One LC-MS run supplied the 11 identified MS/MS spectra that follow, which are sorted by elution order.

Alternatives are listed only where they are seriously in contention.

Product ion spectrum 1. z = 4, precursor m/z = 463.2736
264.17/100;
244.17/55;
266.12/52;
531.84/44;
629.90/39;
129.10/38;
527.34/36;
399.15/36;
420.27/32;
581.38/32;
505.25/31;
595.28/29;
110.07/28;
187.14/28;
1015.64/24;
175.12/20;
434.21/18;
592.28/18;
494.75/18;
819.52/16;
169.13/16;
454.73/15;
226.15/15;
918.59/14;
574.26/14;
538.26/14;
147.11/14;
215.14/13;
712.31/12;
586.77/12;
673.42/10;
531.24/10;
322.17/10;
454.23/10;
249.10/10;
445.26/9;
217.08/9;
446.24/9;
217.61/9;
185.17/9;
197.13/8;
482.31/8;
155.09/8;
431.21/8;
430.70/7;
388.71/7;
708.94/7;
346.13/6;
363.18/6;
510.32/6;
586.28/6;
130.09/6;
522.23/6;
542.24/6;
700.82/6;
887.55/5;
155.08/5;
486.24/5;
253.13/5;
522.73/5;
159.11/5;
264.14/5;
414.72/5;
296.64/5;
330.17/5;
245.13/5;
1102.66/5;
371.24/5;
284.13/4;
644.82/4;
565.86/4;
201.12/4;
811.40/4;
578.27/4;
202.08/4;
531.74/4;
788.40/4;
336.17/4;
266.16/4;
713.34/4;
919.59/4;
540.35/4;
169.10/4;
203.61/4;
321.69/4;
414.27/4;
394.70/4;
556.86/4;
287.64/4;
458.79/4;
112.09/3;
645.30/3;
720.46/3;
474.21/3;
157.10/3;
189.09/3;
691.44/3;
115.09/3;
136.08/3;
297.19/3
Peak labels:
147.11 y1 +K
244.17 y2 +P
540.35 y5 +PAK
482.31 y9++
531.84 y10++ +V
581.38 y11++ +V
629.90 y12++ +P
420.27 y12+++
673.42 y13++ +S
708.94 y14++ +A
266.12 b2 +HQ
363.18 b3 +P
434.21 b4 +A
217.61 b4++
505.25 b5 +A
253.13 b5++
592.28 b6 +S
296.64 b6++
788.40 b8 +PV
394.70 b8++
129.10 y1-H2O
130.09 y1-NH3
226.15 y2-H2O
249.10 b2-NH3
287.64 b6-H2O++
336.17 b7-H2O++
297.19 internal PAK
110.07 imm H
112.09 imm R-NH3
Peptide: HQPAASPVVVRAPPAKPK, confident

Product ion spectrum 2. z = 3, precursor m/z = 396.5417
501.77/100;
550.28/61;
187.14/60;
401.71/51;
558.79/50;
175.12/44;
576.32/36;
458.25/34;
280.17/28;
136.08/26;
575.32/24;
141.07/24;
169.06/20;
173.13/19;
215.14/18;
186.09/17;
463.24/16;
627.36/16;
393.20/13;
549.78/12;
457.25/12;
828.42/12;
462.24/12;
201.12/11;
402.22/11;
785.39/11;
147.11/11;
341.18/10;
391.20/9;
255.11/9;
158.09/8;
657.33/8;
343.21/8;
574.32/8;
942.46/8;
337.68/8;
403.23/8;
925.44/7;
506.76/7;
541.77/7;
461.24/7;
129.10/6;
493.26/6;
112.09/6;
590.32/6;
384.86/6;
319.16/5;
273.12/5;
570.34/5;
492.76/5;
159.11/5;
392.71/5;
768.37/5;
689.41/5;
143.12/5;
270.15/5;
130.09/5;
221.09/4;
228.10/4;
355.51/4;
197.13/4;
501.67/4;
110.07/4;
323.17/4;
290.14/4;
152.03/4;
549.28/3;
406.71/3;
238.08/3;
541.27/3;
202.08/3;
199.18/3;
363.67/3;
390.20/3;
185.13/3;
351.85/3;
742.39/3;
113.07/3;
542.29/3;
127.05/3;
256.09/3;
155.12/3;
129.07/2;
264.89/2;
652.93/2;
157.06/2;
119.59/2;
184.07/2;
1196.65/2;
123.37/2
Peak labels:
175.12 y1 +R
290.14 y2 +D
403.23 y3 +I
280.17 y4++ +R
337.68 y5++ +D
401.71 y6++ +Q
458.25 y7++ +L
501.77 y8++ +S
558.79 y9++ +N
186.09 b2 +AN
273.12 b3 +S
785.39 b7
393.20 b7++
657.33 y5-NH3
392.71 y6-H2O++
492.76 y8-H2O++
493.26 y8-NH3++
549.78 y9-H2O++
550.28 y9-NH3++
169.06 b2-NH3
255.11 b3-H2O
256.09 b3-NH3
768.37 b7-NH3
158.09 a2
173.13 internal SL-CO
184.07 internal NS-H2O
201.12 internal SL
202.08 internal NS
112.09 imm R-NH3
Peptide: ANSLQDRIDR, confident

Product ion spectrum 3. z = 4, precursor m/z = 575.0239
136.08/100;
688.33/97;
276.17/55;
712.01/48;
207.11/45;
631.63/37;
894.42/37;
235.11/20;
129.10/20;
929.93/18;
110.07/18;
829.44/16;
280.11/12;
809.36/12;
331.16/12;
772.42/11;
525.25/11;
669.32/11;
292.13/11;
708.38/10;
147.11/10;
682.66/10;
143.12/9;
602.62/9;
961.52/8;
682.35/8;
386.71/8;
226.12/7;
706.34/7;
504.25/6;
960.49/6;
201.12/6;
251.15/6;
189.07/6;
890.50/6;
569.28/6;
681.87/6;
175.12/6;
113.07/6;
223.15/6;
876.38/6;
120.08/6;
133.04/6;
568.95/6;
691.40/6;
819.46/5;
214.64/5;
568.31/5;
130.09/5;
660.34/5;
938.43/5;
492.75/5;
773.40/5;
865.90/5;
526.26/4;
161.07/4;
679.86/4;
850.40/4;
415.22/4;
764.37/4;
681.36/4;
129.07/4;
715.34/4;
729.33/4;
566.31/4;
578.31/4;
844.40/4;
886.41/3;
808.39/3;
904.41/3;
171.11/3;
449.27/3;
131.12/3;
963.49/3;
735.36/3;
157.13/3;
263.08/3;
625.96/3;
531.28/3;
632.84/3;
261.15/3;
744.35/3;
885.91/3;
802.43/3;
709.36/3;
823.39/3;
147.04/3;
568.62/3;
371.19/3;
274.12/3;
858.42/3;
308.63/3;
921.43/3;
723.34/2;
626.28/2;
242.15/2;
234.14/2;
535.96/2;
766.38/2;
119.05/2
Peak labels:
175.12 y1 +R
276.17 y2 +T
371.19 y6++
492.75 y9++ +VGS
602.62 y15+++
631.63 y16+++ +S
669.32 y17+++ +L
688.33 y18+++ +G
712.01 y19+++ +A
235.11 b2 +YA
292.13 b3 +G
764.37 y13-NH3++
844.40 y14-NH3++
894.42 y15-H2O++
938.43 y16-NH3++
274.12 b3-H2O
207.11 a2
129.07 internal AG
143.12 internal GL-CO
171.11 internal GL
201.12 internal LS
242.15 internal AGL
110.07 imm H
120.08 imm F
133.04 imm C(cam)
136.08 imm Y
Peptide: YAGLSTC[+57.0215]FRQEVGSHGRDTR, confident

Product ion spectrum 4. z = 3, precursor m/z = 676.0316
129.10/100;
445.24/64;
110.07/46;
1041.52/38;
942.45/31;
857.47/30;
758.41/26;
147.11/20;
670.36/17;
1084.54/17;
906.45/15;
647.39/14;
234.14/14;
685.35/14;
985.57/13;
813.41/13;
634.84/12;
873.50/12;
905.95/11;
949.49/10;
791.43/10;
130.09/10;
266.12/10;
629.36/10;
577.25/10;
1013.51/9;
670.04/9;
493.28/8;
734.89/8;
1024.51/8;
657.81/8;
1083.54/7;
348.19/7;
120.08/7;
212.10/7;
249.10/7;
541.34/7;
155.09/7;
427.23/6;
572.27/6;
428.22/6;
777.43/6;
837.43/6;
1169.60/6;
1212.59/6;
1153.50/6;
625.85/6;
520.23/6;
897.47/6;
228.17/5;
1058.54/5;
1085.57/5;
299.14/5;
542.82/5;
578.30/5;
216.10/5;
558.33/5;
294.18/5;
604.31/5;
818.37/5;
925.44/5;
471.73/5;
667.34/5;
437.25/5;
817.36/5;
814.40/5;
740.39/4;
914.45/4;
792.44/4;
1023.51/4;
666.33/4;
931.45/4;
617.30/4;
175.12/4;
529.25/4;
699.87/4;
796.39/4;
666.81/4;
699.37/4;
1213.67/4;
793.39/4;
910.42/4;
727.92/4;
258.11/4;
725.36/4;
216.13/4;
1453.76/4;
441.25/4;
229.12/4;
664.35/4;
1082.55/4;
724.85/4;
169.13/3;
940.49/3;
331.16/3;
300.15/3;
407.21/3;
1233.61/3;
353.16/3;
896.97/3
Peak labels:
147.11 y1 +K
234.14 y2 +S
348.19 y3 +N
445.24 y4 +P
558.33 y5 +I
629.36 y6 +A
758.41 y7 +E
857.47 y8 +V
985.57 y9 +K
493.28 y9++
542.82 y10++ +V
1213.67 y11 +E
727.92 y13++ +LQ
792.44 y14++ +E
949.49 y17++ +GEQ
572.27 b5
685.35 b6 +L
813.41 b7 +Q
407.21 b7++
942.45 b8 +E
471.73 b8++
1041.52 b9 +V
1169.60 b10 +K
634.84 b11++ +V
699.37 b12++ +E
734.89 b13++ +A
791.43 b14++ +I
896.97 b16++ +PN
940.49 b17++ +S
129.10 y1-H2O
130.09 y1-NH3
216.13 y2-H2O
331.16 y3-NH3
427.23 y4-H2O
428.22 y4-NH3
740.39 y7-H2O
667.34 b6-H2O
796.39 b7-NH3
925.44 b8-NH3
1023.51 b9-H2O
1024.51 b9-NH3
914.45 a8
670.04 prec-H2O+++
670.36 prec-NH3+++
212.10 internal PN
228.17 internal VK
229.12 internal EV
258.11 internal EQ
299.14 internal PNS
300.15 internal VEA
699.87 b12++ isotope
897.47 b16++ isotope
Peptide: KGEQELQEVKVEAIPNSK, confident

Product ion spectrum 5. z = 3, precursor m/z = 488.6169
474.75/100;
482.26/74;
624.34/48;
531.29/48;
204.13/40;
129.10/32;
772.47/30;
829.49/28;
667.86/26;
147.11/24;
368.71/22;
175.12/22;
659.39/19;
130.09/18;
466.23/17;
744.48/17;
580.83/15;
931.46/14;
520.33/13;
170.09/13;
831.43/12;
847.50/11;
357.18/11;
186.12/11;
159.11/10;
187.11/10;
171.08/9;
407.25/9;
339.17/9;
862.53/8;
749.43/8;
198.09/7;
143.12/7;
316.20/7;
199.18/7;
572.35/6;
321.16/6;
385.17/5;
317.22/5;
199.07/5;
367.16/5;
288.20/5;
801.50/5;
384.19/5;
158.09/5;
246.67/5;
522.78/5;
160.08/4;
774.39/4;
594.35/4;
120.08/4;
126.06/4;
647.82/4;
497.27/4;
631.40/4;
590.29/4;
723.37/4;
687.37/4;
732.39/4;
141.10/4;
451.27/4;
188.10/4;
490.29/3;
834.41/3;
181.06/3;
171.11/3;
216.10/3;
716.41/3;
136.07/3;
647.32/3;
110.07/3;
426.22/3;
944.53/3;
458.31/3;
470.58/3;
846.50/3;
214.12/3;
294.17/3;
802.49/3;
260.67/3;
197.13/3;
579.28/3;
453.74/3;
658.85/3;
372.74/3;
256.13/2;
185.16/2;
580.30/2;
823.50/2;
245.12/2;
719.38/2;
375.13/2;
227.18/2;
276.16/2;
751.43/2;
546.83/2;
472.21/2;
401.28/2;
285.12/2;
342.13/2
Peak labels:
175.12 y1 +R
288.20 y2 +I
401.28 y3 +I
458.31 y4 +G
572.35 y5 +N
687.37 y6 +D
831.43 y8 +GS
944.53 y9 +L
294.17 b2 +RH
407.25 b3 +L
520.33 b4 +L
260.67 b4++
317.22 b5++ +L
158.09 y1-NH3
276.16 b2-H2O
110.07 imm H
Peptide: RHLLLGSDNGIIR, probable
Likely interfering peptide: ILREFLGK (2+), giving y1 147.11, y2 204.13, b2 227.18, b5 659.39, y6 749.43, b6 772.47, b7 829.49

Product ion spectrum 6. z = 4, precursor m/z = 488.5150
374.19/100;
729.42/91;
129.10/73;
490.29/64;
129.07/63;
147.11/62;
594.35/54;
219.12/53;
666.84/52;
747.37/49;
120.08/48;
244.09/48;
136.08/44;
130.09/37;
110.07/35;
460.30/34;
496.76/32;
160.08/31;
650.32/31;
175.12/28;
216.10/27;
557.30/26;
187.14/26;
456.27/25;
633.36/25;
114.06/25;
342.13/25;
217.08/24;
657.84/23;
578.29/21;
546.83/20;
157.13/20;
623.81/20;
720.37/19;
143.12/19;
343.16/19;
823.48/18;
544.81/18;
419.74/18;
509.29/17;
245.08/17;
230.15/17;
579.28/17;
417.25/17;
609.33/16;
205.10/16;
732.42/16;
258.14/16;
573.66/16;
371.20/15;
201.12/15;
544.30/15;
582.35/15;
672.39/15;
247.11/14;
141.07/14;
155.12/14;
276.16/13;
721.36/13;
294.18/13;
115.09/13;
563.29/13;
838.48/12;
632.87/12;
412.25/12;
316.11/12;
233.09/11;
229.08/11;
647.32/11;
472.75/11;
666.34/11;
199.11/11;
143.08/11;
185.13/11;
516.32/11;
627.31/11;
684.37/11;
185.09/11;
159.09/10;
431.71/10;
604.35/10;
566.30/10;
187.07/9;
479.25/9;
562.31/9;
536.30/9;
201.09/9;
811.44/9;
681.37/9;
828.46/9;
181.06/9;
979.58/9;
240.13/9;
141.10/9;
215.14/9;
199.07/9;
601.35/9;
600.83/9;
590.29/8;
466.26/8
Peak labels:
147.11 y1 +K
594.35 y5
823.48 y7 +TK
412.25 y7++
979.58 y9 +GV
490.29 y9++
546.83 y10++ +I
582.35 y11++ +A
632.87 y12++ +T
811.44 y15++ +EDL
573.66 y16+++ +P
233.09 b2 +MT
129.10 y1-H2O
130.09 y1-NH3
205.10 a2
110.07 imm H
Peptide: MTPEDLTAIGVTKPGHRK, confident

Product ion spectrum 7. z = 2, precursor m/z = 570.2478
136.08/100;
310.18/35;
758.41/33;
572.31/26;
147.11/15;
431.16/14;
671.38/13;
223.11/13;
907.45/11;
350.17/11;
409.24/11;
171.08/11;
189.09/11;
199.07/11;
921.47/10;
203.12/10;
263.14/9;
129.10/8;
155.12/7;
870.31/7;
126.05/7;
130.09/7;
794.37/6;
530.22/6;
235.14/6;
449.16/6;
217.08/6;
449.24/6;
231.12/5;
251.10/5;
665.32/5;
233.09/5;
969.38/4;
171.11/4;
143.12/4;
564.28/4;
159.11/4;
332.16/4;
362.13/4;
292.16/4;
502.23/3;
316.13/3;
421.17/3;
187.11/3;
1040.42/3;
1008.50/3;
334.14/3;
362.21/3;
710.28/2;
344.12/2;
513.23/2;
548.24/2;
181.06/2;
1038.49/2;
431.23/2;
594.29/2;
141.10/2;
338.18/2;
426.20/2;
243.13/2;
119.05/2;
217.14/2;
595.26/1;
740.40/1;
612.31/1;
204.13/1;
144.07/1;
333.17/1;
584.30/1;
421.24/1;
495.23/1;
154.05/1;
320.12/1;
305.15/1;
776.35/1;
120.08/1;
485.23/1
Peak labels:
147.11 y1 +K
204.13 y2 +G
710.28 y6
870.31 y7 +C[+57.0215]
969.38 y8 +V
1040.42 y9 +A
171.11 b2 +VA
129.10 y1-H2O
130.09 y1-NH3
187.11 y2-NH3
143.12 a2
Peptide: VAVC[+57.0215]DMMEGK, probable
Likely interfering peptide: ESYSVYVYK (2+), giving b2 217.08, y2 310.18, y3 409.24, y4 572.31, y5 671.38, y6 758.41, y7 921.47, y8 1008.50

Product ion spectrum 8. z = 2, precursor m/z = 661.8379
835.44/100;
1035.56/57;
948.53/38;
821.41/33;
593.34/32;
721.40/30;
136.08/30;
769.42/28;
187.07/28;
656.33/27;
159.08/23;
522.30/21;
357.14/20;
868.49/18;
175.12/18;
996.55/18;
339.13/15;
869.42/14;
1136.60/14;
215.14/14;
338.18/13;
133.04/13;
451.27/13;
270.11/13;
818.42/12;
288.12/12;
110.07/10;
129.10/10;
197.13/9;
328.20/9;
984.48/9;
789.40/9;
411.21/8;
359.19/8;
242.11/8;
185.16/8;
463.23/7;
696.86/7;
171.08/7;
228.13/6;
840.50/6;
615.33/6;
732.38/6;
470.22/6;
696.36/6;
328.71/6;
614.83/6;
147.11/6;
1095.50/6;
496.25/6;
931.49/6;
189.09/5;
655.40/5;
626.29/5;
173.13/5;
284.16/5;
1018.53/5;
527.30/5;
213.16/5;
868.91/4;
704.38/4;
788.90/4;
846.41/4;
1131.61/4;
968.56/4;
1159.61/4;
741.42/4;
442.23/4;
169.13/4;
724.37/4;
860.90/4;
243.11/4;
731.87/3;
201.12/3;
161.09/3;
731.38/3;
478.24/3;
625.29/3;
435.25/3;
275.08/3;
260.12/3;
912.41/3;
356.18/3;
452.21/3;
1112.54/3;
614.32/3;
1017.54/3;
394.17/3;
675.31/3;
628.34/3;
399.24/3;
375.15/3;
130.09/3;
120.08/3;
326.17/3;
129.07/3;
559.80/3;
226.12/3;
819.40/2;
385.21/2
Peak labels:
175.12 y1 +R
338.18 y2 +Y
451.27 y3 +L
522.30 y4 +A
593.34 y5 +A
721.40 y6 +Q
835.44 y7 +N
948.53 y8 +L
1035.56 y9 +S
1136.60 y10 +T
187.07 b2 +DA
288.12 b3 +T
375.15 b4 +S
818.42 y7-NH3
931.49 y8-NH3
1017.54 y9-H2O
1018.53 y9-NH3
559.80 y10-H2O++
270.11 b3-H2O
357.14 b4-H2O
470.22 b5-H2O
159.08 a2
260.12 a3
161.09 internal TS-CO
171.08 internal TS-H2O
173.13 internal SL-CO
189.09 internal TS
201.12 internal SL
228.13 internal LN
136.08 imm Y
Peptide: DATSLNQAALYR, confident
Likely interfering peptide: RELQELVQYPVEHPDK (3+), giving y1 147.11, y3 359.19, y4 496.25, y5 625.29, b6 769.42, y7 821.41, b7 868.49, y8 984.48, b8 996.55, y9 1112.54, b9 1159.61

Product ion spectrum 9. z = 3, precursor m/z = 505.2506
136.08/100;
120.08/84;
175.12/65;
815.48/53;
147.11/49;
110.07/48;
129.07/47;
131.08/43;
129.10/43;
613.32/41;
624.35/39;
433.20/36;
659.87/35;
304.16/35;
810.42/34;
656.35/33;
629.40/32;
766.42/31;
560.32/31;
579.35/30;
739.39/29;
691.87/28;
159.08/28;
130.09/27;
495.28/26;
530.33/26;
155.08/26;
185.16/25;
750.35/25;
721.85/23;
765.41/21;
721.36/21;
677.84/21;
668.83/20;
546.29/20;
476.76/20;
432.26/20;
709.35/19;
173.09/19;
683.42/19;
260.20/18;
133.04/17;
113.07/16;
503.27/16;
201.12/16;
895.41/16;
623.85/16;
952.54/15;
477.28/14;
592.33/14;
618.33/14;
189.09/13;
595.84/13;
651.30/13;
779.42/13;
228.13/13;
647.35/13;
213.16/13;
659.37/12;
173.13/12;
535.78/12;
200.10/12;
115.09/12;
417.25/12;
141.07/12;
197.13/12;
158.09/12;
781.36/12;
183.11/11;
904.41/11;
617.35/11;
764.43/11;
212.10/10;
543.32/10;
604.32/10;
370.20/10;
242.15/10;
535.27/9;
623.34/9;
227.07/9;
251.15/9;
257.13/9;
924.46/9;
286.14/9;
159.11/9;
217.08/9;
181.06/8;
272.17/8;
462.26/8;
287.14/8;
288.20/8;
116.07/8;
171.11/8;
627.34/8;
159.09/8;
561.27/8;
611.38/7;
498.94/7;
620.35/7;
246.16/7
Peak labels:
175.12 y1 +R
288.20 y2 +L
432.26 y4 +GS
560.32 y5 +Q
647.35 y6 +S
810.42 y7 +Y
924.46 y8 +N
129.07 b2 +GA
257.13 b3 +Q
158.09 y1-NH3
503.27 y9-H2O++
120.08 imm F
136.08 imm Y
Peptide: GAQFSVNYSQGSLR, confident
Likely interfering peptide: ASEGSEHWVLIER (3+), giving b2 159.08, y2 304.16, y3 417.25, y4 530.33, y5 629.40, y6 815.48, y7 952.54

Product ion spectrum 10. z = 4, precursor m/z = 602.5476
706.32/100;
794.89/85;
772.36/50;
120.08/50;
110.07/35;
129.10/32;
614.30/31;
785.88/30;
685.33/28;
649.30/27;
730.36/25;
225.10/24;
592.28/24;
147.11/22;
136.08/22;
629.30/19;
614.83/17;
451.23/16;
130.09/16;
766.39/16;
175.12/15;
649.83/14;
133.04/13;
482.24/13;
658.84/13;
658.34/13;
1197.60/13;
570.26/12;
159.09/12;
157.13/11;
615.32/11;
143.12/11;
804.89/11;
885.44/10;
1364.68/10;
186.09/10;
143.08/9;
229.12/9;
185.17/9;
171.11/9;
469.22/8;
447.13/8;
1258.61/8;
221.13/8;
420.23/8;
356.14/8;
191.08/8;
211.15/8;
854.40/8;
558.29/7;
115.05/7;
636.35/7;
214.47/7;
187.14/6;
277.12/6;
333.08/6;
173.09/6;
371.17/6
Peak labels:
147.11 y1 +K
420.23 y3 +C[+57.0215]L
592.28 y5 +GD
649.30 y6 +G
706.32 y7 +G
225.10 b2 +HS
356.14 b3 +M
469.22 b4 +L
570.26 b5 +T
558.29 b9++
614.83 b10++ +I
658.34 b11++ +S
766.39 b13++ +TD
794.89 b14++ +G
129.10 y1-H2O
130.09 y1-NH3
854.40 y16-NH3++
649.83 b11-NH3++
785.88 b14-H2O++
115.05 internal GG
143.12 internal GL-CO
171.11 internal GL
110.07 imm H
120.08 imm F
133.04 imm C(cam)
658.84 b11++ isotope
Peptide: HSMLTIFREISTDGLGGGDC[+57.0215]LK, confident

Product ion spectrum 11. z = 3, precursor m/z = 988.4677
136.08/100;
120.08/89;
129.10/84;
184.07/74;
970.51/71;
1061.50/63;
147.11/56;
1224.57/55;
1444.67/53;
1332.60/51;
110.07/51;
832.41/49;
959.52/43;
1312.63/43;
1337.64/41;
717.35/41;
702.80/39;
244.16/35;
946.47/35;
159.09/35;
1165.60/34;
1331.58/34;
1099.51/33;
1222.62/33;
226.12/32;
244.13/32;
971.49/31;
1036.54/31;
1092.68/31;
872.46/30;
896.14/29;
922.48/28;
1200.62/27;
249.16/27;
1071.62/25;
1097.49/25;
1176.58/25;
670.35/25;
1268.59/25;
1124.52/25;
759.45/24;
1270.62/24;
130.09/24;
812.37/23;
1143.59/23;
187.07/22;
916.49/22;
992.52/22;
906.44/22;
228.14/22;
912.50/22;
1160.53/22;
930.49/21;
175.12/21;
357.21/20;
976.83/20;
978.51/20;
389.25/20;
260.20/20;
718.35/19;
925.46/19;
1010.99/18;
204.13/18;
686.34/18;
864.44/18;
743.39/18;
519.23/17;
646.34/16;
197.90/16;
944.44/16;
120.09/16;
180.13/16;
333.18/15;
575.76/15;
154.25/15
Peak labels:
147.11 y1 +K
260.20 y2 +L
389.25 y3 +E
646.34 y5 +QE
922.48 y7 +YL
1036.54 y8 +N
1312.63 y10 +FE
946.47 b8
1061.50 b9 +D
1224.57 b10 +Y
1337.64 b11 +I
129.10 y1-H2O
130.09 y1-NH3
120.08 imm F
136.08 imm Y
Peptide: DDSYRPIVDYIDAQFENYLQEELK, probable

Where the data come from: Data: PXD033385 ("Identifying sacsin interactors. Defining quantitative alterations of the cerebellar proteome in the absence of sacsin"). Species listed for the study: Homo sapiens and Mus musculus. Conditions of this sample: strain: C57BL/6; material: cerebellum; genotype: wild type; extract: whole tissue lysate (8 M urea); method: Orbitrap Exploris 480. For digestion, trypsin was used. Fragmentation technique: HCD.